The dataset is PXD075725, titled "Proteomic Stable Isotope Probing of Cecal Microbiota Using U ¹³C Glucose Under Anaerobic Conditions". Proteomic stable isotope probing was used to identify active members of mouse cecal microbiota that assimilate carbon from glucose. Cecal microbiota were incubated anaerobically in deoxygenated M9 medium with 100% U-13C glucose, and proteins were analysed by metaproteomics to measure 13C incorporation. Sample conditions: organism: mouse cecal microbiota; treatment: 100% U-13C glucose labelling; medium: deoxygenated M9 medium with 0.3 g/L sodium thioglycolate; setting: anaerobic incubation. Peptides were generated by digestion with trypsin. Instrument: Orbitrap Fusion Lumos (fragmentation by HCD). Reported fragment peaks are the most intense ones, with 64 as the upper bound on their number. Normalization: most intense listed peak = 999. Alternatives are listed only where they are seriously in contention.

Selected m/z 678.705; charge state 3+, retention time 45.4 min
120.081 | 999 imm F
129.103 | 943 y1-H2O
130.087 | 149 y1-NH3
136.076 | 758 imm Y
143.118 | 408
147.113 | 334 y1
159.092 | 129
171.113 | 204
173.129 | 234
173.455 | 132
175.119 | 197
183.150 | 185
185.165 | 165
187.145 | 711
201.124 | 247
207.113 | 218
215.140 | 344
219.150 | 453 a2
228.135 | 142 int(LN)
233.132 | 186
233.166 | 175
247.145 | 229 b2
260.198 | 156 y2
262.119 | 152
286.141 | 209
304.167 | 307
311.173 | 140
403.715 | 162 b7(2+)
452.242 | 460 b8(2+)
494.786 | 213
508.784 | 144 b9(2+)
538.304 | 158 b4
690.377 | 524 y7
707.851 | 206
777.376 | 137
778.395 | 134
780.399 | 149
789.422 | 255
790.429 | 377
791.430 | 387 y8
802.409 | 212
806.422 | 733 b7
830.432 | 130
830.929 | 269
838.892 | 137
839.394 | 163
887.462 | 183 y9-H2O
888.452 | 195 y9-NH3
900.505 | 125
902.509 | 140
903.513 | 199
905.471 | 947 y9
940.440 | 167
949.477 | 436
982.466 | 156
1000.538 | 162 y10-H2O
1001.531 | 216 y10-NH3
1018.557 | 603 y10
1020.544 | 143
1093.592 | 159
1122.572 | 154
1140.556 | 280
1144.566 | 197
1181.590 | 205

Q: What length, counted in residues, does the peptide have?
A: Residues: 19.

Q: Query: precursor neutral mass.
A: 2033.093 Da, which is the difference m/z − 1.00728 multiplied by 3.

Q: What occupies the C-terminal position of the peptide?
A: Residue: lysine (K).

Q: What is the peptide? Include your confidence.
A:
1) FVKYPGNPLLNTGSTNALK: very strong, 99%

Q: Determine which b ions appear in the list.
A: b2, b4, b7, b8 and b9.

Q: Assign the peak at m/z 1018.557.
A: You are looking at y10 at m/z 1018.557, which corresponds to the last 10 residues (LNTGSTNALK), charge 1+.

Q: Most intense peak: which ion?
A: The peak at m/z 120.081 is the ion imm F, which here means the immonium ion of phenylalanine.

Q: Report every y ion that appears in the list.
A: y1, y2, y7, y8, y9 and y10.